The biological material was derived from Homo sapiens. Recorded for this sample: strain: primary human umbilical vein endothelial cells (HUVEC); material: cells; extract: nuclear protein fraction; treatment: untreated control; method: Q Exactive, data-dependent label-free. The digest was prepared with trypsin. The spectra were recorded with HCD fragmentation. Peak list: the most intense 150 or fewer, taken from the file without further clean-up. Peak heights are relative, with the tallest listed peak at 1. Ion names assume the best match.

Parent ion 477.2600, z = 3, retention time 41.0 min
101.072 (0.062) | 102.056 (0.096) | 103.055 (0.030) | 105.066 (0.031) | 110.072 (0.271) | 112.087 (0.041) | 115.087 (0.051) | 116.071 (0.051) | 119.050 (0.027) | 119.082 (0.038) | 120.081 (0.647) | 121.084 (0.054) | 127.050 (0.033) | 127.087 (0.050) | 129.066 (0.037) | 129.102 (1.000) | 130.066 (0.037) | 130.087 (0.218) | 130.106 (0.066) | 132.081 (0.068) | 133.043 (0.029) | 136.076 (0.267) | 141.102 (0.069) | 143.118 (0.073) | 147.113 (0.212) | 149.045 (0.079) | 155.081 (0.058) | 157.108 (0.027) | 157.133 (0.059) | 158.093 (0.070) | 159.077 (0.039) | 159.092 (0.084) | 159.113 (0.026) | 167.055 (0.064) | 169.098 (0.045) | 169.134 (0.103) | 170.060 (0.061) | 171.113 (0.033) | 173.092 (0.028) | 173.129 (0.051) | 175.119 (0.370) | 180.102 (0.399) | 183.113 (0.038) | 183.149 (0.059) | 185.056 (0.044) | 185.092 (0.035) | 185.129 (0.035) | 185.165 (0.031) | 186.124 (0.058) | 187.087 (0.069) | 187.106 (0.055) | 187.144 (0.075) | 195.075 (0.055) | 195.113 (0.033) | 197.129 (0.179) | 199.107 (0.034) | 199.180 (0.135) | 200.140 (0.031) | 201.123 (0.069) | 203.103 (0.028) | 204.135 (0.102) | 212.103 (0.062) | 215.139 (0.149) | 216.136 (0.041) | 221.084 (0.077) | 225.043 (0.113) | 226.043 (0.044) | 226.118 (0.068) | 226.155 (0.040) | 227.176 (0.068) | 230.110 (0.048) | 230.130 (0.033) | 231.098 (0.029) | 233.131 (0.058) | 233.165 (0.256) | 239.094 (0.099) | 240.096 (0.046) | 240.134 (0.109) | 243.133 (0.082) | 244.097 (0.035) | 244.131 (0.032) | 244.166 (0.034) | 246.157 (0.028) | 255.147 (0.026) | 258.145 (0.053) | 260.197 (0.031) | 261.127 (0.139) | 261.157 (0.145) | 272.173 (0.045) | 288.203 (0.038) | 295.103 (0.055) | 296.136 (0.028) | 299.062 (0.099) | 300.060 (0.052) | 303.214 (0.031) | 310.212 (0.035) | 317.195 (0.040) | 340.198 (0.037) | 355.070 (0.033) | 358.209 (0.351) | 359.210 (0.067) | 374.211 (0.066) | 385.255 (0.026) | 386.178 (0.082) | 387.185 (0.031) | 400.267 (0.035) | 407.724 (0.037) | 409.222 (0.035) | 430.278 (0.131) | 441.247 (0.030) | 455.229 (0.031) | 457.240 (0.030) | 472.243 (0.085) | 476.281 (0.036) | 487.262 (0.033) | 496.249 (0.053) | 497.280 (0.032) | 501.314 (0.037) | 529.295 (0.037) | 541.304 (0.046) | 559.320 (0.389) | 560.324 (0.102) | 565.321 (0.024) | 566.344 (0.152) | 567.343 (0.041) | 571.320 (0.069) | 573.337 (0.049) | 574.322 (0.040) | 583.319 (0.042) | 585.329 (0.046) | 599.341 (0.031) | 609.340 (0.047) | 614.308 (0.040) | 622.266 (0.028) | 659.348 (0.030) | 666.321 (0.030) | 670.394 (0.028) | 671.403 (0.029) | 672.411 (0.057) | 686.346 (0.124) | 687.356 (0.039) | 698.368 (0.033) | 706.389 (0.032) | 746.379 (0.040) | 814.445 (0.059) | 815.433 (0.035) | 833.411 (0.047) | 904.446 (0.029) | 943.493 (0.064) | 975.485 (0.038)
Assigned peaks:
147.11 → y1 +K
204.14 → y2 +G
261.16 → y3 +G
358.21 → y4 +P
571.32 → y6 +VN
686.35 → y7 +D
814.45 → y8 +K
407.72 → y8++
943.49 → y9 +E
585.33 → y11++ +LL
261.13 → b2 +LM[Oxidation]
374.21 → b3 +L
129.10 → y1-H2O
130.09 → y1-NH3
186.12 → y2-H2O
187.11 → y2-NH3
244.13 → y3-NH3
340.20 → y4-H2O
455.23 → y5-NH3
197.13 → b2-CH4SO
310.21 → b3-CH4SO
233.13 → a2
102.06 → E immonium
130.11 → y1-H2O iso1
359.21 → y4 iso1
Best hit: LM[Oxidation]LLEKDVNPGGK
Match confidence: high
Molecular formula: C62H108N16O20S
Monoisotopic mass: 1428.7647 Da
Mass error: -4.5 ppm
Protein: Serine/arginine repetitive matrix protein 2 (SRRM2, Q9UQ35)
Protein positions: 96-108